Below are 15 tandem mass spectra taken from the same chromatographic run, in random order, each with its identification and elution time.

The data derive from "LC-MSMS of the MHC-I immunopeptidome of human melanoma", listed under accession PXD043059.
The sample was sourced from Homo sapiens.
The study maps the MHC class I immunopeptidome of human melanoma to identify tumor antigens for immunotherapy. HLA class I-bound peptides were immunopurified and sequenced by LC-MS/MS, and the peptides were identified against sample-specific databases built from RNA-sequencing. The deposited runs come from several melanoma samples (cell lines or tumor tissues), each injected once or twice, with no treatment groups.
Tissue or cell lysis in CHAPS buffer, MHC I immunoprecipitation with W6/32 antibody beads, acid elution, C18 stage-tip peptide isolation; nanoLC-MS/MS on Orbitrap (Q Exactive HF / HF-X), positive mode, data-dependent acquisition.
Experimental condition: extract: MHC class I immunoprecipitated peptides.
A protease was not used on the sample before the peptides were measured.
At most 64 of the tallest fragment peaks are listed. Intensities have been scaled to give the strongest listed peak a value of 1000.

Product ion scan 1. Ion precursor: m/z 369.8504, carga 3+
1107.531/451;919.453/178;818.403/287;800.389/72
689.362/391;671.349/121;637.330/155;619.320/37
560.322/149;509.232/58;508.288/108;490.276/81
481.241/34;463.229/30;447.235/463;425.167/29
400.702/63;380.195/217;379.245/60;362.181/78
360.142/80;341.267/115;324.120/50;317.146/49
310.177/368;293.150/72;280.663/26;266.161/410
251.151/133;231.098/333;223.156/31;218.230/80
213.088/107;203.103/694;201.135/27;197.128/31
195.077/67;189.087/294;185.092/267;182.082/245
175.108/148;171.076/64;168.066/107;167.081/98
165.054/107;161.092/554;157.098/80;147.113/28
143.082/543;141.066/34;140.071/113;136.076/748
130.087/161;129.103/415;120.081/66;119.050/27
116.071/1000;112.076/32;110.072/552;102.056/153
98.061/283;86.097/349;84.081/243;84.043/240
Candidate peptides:
1. STTEELHKY, 0.99
Annotated peaks: immonium E-18 = 84.043, immonium K-17 = 84.081, immonium L/I = 86.097, immonium E = 102.056, immonium H = 110.072, immonium Y = 136.076, a2 = 161.092, b2-18 = 171.076, y1 = 182.082, b2 = 189.087, y4^2 = 280.663, y2-17 = 293.150, y2 = 310.177, int TEE = 360.142, int ELH-18 = 362.181, int LHK = 379.245, int ELH = 380.195, y6-18^2 = 400.702, y3 = 447.235, int ELHK = 508.288, int EELH = 509.232, y4 = 560.322, y5-18 = 671.349, y5 = 689.362, y6-18 = 800.389, y6 = 818.403, y7 = 919.453, p = 1107.531
tR = 30.1 min

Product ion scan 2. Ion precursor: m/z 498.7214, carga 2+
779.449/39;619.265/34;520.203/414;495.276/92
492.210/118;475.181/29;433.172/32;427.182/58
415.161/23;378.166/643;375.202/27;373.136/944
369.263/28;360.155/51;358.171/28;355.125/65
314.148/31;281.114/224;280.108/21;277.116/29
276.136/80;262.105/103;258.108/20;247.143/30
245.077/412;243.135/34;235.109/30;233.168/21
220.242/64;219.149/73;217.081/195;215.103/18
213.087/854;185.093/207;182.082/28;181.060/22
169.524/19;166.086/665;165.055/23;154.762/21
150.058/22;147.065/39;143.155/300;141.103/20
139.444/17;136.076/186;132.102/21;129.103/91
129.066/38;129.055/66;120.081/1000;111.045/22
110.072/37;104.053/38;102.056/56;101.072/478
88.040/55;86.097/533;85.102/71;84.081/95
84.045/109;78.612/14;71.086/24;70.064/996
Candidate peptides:
1. DEQFVPDF, 0.99
Annotated peaks: immonium P = 70.064, immonium E-18 = 84.045, a1 = 88.040, immonium Q = 101.072, immonium E = 102.056, immonium F = 120.081, y1 = 166.086, int PD-28 = 185.093, int PD = 213.087, a2 = 217.081, int FV-28 = 219.149, b2 = 245.077, int FV = 247.143, int EQ = 258.108, int QF = 276.136, y2 = 281.114, b3-18 = 355.125, y3-18 = 360.155, b3 = 373.136, int QFV = 375.202, y3 = 378.166, a4 = 492.210, b4 = 520.203
tR = 90.3 min

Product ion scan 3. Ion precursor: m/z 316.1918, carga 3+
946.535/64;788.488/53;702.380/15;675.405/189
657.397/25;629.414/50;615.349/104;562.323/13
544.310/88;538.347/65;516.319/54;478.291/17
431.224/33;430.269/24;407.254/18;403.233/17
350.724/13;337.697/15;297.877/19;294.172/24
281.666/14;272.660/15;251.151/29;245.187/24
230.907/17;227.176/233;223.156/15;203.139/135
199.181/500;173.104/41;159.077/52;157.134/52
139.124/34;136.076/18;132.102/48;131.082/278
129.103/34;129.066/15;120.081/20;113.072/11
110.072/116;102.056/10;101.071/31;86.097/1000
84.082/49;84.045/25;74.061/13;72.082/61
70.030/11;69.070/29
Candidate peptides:
1. SALHRHIL, 0.90
2. SALIRHHI, 0.10
Annotated peaks, assuming the first: immonium L/I = 86.097, immonium H = 110.072, a2 = 131.082, y1 = 132.102, b2 = 159.077, int LH-28 = 223.156, y2-18 = 227.176, y2 = 245.187, int LH = 251.151, int LHR = 407.254, y7^2 = 430.269, int HRH = 431.224, int ALHR = 478.291, y4 = 538.347, int LHRH = 544.310, y5 = 675.405, b6 = 702.380, y6 = 788.488
tR = 30.7 min

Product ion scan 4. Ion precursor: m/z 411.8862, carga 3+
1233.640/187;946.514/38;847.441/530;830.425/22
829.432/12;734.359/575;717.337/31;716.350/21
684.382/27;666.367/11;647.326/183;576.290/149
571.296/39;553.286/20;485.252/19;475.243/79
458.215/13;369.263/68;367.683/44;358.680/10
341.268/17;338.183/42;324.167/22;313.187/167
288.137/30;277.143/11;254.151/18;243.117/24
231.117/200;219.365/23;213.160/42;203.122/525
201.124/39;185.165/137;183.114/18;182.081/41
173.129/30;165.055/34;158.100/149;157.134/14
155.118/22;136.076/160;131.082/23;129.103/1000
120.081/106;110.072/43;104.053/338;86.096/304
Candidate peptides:
1. GVMVLSATHRY, 0.99
Annotated peaks: immonium L/I = 86.096, immonium M = 104.053, immonium H = 110.072, a2 = 129.103, immonium Y = 136.076, int LS-28 = 173.129, y1 = 182.081, int LS-18 = 183.114, int VL-28 = 185.165, int LS = 201.124, int VM-28 = 203.122, int VL = 213.160, int VM = 231.117, b3 = 288.137, y5^2 = 324.167, y2 = 338.183, y6-18^2 = 358.680, y6^2 = 367.683, y3-17 = 458.215, y3 = 475.243, y4 = 576.290, y5 = 647.326, y6-18 = 716.350, y6-17 = 717.337, y6 = 734.359, y7-18 = 829.432, y7 = 847.441, y8 = 946.514, p = 1233.640
tR = 54.2 min

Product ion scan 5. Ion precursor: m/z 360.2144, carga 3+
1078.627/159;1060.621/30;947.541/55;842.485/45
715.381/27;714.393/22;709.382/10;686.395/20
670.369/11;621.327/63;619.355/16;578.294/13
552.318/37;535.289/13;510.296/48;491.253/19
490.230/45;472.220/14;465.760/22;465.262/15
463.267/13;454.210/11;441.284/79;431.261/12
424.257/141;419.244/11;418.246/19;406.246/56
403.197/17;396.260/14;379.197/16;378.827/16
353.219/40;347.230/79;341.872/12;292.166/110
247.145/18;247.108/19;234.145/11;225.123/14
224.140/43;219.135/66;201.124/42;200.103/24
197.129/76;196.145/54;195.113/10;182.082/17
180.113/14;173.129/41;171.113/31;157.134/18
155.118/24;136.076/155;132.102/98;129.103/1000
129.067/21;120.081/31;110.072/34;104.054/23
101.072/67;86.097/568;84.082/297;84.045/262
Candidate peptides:
1. QLKAQYKSL, 0.99
Annotated peaks: immonium Q-17 = 84.045, immonium K-17 = 84.082, immonium L/I = 86.097, a1 = 101.072, y1 = 132.102, immonium Y = 136.076, y2-18 = 201.124, y2 = 219.135, b2-18 = 224.140, b2-17 = 225.123, y3 = 347.230, b3-17 = 353.219, int YKS = 379.197, y7^2 = 419.244, b4-17 = 424.257, b4 = 441.284, b8-18^2 = 465.262, b8-17^2 = 465.760, y4 = 510.296, b5-17 = 552.318, y5-17 = 621.327, y6 = 709.382, b6-18 = 714.393, b6-17 = 715.381, b7-18 = 842.485, b8 = 947.541, p = 1078.627
tR = 39.2 min

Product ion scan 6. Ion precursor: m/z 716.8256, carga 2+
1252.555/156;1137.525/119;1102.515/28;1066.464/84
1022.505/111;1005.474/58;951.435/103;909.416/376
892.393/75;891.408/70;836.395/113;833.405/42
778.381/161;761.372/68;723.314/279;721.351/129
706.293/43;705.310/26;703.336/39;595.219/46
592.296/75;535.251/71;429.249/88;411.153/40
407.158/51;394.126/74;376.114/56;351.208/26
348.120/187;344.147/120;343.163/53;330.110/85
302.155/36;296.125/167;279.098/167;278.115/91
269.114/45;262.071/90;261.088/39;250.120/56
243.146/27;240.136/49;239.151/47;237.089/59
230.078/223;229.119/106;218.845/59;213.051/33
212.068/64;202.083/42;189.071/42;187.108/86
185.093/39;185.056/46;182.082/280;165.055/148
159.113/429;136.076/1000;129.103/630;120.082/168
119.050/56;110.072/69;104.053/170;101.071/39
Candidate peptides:
1. SVKNYEGMIDNY, 0.99
Annotated peaks: immonium M = 104.053, immonium Y = 136.076, a2 = 159.113, y1 = 182.082, b2 = 187.108, int GM = 189.071, int DN-28 = 202.083, int ID = 229.119, int DN = 230.078, int KN = 243.146, y2-18 = 278.115, y2-17 = 279.098, y2 = 296.125, int GMI = 302.155, int IDN = 343.163, y3-17 = 394.126, int NYE = 407.158, y3 = 411.153, b4 = 429.249, int KNYE = 535.251, b6-18 = 703.336, b6 = 721.351, b7 = 778.381, b8-18 = 891.408, b8-17 = 892.393, b8 = 909.416, b9-17 = 1005.474, b9 = 1022.505, b10 = 1137.525
tR = 63.9 min

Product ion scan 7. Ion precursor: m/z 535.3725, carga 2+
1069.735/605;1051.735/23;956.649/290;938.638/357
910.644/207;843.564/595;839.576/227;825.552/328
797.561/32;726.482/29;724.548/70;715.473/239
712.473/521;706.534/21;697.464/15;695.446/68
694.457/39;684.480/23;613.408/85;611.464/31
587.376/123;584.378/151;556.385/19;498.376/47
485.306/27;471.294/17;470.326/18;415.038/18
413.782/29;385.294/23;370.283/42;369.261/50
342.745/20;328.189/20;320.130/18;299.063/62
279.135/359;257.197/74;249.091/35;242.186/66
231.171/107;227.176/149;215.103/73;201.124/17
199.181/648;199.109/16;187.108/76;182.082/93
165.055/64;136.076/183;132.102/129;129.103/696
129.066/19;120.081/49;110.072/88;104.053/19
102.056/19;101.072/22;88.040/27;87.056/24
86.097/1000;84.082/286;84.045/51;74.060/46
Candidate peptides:
1. LLKKKIDVL, 0.99
Annotated peaks: immonium K-17 = 84.082, immonium L/I = 86.097, immonium D = 88.040, y1 = 132.102, int DV-28 = 187.108, a2 = 199.181, int DV = 215.103, b2 = 227.176, y2 = 231.171, b4^2 = 242.186, int KK = 257.197, y3-18 = 328.189, int LKK = 370.283, int KKK = 385.294, int KKID = 485.306, int LKKK = 498.376, y5 = 587.376, b5 = 611.464, y6-18 = 697.464, b6-18 = 706.534, y6 = 715.473, b6 = 724.548, y7-18 = 825.552, b7 = 839.576, y7 = 843.564, a8 = 910.644, b8 = 938.638, y8 = 956.649, p = 1069.735
tR = 46.8 min

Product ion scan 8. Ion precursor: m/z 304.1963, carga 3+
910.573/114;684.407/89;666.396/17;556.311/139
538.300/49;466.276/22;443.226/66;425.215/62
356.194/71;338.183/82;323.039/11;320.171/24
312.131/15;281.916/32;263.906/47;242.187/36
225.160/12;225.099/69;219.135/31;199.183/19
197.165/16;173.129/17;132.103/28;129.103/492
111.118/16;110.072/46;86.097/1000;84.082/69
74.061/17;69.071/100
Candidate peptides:
1. ILKISHSL, 0.99
Annotated peaks: immonium K-17 = 84.082, immonium L/I = 86.097, immonium H = 110.072, y1 = 132.103, a2 = 199.183, y2 = 219.135, int SH = 225.099, int LK = 242.187, int SHS = 312.131, y3-18 = 338.183, y3 = 356.194, y4-18 = 425.215, y4 = 443.226, int KISH = 466.276, y5-18 = 538.300, y5 = 556.311, y6-18 = 666.396, y6 = 684.407, p = 910.573
tR = 51.6 min

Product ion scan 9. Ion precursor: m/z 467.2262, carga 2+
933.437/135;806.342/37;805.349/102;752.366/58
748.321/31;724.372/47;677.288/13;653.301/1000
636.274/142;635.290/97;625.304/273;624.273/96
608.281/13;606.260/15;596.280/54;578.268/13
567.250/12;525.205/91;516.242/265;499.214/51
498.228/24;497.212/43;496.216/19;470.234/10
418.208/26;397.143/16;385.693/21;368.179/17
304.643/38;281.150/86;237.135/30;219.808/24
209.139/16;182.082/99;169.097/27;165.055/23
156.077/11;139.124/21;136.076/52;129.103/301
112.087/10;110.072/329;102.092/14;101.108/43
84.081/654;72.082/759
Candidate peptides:
1. KGASGDHVY, 0.99
Annotated peaks: immonium V = 72.082, immonium K-17 = 84.081, a1 = 101.108, immonium H = 110.072, immonium Y = 136.076, b2-17 = 169.097, y1 = 182.082, int HV-28 = 209.139, int HV = 237.135, y2 = 281.150, b8-17^2 = 368.179, int SGDH = 397.143, y3 = 418.208, b6-18 = 498.228, b6-17 = 499.214, b6 = 516.242, a7 = 625.304, b7-18 = 635.290, b7-17 = 636.274, b7 = 653.301, y6 = 677.288, a8 = 724.372, y7 = 748.321, b8 = 752.366, y8 = 805.349, p = 933.437
tR = 17.9 min

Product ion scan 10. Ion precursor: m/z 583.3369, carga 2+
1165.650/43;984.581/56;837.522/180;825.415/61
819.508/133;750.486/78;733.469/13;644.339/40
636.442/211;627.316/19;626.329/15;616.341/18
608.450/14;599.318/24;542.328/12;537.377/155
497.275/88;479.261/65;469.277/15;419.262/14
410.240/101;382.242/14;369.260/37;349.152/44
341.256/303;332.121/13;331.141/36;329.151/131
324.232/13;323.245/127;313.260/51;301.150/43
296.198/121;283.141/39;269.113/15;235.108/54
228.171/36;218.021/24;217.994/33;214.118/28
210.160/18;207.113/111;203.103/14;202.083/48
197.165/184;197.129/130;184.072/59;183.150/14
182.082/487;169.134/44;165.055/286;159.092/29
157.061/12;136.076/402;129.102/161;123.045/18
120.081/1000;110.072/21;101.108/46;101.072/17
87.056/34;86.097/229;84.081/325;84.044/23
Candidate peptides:
1. KVIPVVNSFY, 0.99
Annotated peaks: immonium K-17 = 84.081, immonium L/I = 86.097, immonium N = 87.056, a1 = 101.108, immonium F = 120.081, immonium Y = 136.076, int PV-28 = 169.134, y1 = 182.082, int NS-18 = 184.072, int PV = 197.129, int NS = 202.083, int SF-28 = 207.113, b2-18 = 210.160, int VN = 214.118, b2 = 228.171, int SF = 235.108, int VNS-18 = 283.141, int PVV = 296.198, int VNS = 301.150, a3 = 313.260, b3-18 = 323.245, b3-17 = 324.232, y2 = 329.151, int NSF-18 = 331.141, b3 = 341.256, int NSF = 349.152, int PVVN = 410.240, b8^2 = 419.262, int PVVNS = 497.275, b5 = 537.377, a6 = 608.450, b6 = 636.442, int PVVNSF = 644.339, b7-17 = 733.469, b7 = 750.486, b8-18 = 819.508, y7 = 825.415, b8 = 837.522, b9 = 984.581
tR = 79.5 min

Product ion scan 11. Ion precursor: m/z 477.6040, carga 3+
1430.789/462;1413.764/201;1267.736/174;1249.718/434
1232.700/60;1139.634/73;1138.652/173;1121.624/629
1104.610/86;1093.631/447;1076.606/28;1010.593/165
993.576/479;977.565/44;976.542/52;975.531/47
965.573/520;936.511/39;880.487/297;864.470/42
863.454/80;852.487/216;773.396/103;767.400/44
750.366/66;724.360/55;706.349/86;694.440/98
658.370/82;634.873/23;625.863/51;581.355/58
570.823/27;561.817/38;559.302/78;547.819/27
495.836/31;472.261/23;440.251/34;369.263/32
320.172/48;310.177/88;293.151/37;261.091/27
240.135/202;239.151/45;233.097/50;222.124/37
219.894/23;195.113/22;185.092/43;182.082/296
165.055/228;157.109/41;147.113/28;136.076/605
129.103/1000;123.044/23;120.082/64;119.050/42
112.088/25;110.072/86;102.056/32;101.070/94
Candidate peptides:
1. RYYRAGLLQKY, 0.99
Annotated peaks: immonium Q = 101.070, immonium R-17 = 112.088, immonium Y = 136.076, y1 = 182.082, y2-17 = 293.151, y2 = 310.177, b2 = 320.172, b6-17 = 750.366, b6 = 767.400, a7 = 852.487, b7-17 = 863.454, b7 = 880.487, a8 = 965.573, b8-17 = 976.542, b8 = 993.576, a9 = 1093.631, b9-17 = 1104.610, b9 = 1121.624, b10-17 = 1232.700, b10 = 1249.718, p = 1430.789
tR = 47.0 min

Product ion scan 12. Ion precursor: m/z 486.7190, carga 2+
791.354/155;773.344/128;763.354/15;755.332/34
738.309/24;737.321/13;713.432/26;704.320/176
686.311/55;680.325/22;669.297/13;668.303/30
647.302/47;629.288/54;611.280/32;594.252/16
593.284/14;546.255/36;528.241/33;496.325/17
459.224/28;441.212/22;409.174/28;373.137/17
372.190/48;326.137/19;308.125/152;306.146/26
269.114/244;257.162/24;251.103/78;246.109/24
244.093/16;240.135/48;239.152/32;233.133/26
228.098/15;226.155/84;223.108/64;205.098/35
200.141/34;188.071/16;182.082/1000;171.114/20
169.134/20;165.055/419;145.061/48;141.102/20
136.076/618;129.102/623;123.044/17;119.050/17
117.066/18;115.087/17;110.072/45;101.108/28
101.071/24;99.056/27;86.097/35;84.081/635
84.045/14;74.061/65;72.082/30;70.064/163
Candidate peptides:
1. KQDSSTGSY, 0.99
Annotated peaks: immonium T = 74.061, immonium Q-17 = 84.045, immonium K-17 = 84.081, immonium Q = 101.071, a1 = 101.108, int GS-28 = 117.066, immonium Y = 136.076, int GS = 145.061, y1 = 182.082, int STG-18 = 228.098, b2-18 = 239.152, b2-17 = 240.135, int QD = 244.093, int STG = 246.109, y2-18 = 251.103, b2 = 257.162, y2 = 269.114, y3-18 = 308.125, y3 = 326.137, b3 = 372.190, y4-18 = 409.174, b4-18 = 441.212, b4 = 459.224, b5-18 = 528.241, b5 = 546.255, b6-18 = 629.288, b6 = 647.302, b7-18 = 686.311, b7 = 704.320, b8-18 = 773.344, b8 = 791.354
tR = 15.5 min

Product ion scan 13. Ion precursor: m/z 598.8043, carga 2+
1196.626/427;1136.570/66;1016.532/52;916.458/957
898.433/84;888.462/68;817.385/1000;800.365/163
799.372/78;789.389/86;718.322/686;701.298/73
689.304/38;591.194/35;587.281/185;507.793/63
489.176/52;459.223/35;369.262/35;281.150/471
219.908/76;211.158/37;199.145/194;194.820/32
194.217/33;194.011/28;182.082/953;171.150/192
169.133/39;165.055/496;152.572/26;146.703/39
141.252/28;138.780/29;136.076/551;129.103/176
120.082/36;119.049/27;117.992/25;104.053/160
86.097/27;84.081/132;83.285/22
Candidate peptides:
1. KTNDQMVVVY, 0.99
Annotated peaks: immonium K-17 = 84.081, immonium M = 104.053, immonium Y = 136.076, int VV-28 = 171.150, y1 = 182.082, int VV = 199.145, y2 = 281.150, b4 = 459.223, int NDQM = 489.176, b5 = 587.281, b6-17 = 701.298, b6 = 718.322, b7-18 = 799.372, b7-17 = 800.365, b7 = 817.385, a8 = 888.462, b8 = 916.458
tR = 59.8 min

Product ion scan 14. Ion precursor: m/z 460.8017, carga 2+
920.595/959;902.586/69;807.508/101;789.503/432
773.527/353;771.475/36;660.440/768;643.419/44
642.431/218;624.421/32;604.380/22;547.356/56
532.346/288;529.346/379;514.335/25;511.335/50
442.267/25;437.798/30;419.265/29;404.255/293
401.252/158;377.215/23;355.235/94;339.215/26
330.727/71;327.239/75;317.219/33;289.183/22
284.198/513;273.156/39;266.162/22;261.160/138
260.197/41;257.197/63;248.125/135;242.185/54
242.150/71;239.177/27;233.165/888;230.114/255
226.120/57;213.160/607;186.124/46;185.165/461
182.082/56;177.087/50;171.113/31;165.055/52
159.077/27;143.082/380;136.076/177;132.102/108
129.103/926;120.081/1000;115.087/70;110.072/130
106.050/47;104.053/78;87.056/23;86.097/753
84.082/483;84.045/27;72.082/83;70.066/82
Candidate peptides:
1. FLKKSGKL, 0.99
Annotated peaks: immonium K-17 = 84.082, immonium L/I = 86.097, immonium F = 120.081, y1 = 132.102, int GK = 186.124, a2 = 233.165, y2-18 = 242.185, int KK = 257.197, y2 = 260.197, b2 = 261.160, int KSG = 273.156, y3 = 317.219, y6^2 = 330.727, int KKSG = 401.252, y4 = 404.255, y5-18 = 514.335, y5 = 532.346, b5 = 604.380, y6-18 = 642.431, y6-17 = 643.419, y6 = 660.440, y7 = 773.527, b7 = 789.503, p = 920.595
tR = 24.0 min

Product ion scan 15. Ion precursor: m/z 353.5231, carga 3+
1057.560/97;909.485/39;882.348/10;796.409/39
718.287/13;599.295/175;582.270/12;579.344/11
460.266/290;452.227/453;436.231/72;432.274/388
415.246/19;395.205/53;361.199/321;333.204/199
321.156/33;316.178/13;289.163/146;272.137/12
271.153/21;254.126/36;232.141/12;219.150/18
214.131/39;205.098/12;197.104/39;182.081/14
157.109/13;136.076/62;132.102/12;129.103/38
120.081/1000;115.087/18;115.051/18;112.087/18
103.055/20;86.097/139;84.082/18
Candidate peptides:
1. RGFVFGGRY, 0.99
Annotated peaks: immonium R-17 = 112.087, int GG = 115.051, immonium F = 120.081, immonium Y = 136.076, y1 = 182.081, b2-17 = 197.104, int GF = 205.098, b2 = 214.131, int GGR = 271.153, y2-17 = 321.156, a3 = 333.204, b3 = 361.199, y3 = 395.205, a4 = 432.274, y4 = 452.227, b4 = 460.266, y5-17 = 582.270, y5 = 599.295
tR = 58.3 min